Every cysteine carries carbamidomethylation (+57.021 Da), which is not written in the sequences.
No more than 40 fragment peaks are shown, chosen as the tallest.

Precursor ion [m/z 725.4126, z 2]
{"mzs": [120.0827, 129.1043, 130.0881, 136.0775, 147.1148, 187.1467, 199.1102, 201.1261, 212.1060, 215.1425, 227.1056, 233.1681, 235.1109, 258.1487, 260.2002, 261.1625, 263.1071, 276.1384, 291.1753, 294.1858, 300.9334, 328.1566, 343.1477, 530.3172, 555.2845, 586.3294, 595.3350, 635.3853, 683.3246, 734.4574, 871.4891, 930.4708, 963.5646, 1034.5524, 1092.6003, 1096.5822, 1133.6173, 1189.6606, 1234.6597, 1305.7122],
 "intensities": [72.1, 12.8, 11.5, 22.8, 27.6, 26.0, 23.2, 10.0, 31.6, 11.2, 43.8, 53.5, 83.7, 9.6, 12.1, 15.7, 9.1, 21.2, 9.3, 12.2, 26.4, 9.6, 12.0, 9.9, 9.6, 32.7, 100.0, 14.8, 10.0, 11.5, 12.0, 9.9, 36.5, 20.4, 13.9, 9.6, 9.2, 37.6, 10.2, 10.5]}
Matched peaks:
147.1148,y1+ +K
260.2002,y2+ +I
635.3853,y5+ +FEV
734.4574,y6+ +V
963.5646,y8+ +TQ
1092.6003,y9+ +E
1189.6606,y10+ +P
595.3350,y10++
261.1625,b2+ +LF
129.1043,y1-H2O+
130.0881,y1-NH3+
586.3294,y10-H2O++
233.1681,a2+
199.1102,int(PE-CO)
227.1056,int(PE)
328.1566,int(PET)
555.2845,int(PETQV)
120.0827,F immonium
Match: LFPETQVFEVIK
Assignment confidence: 99%
Modifications: none
Molecular formula: C70H108N14O19
Mass error: +13.2 ppm
Explained intensity: 58%
Backbone bonds with an ion: 7 of 11
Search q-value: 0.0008
Order not shown by the fragments: L1-F2, T5-Q6, F8-V10

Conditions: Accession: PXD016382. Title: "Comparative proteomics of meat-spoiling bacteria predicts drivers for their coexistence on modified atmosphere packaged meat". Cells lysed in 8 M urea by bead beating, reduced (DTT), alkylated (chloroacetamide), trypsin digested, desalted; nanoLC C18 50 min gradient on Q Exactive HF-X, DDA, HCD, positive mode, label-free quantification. Sample details: material: bacterial cells; medium: meat simulation medium; time: exponential growth phase. Cleaved with trypsin. Mass spectrometer Q Exactive HF-X, fragmentation HCD.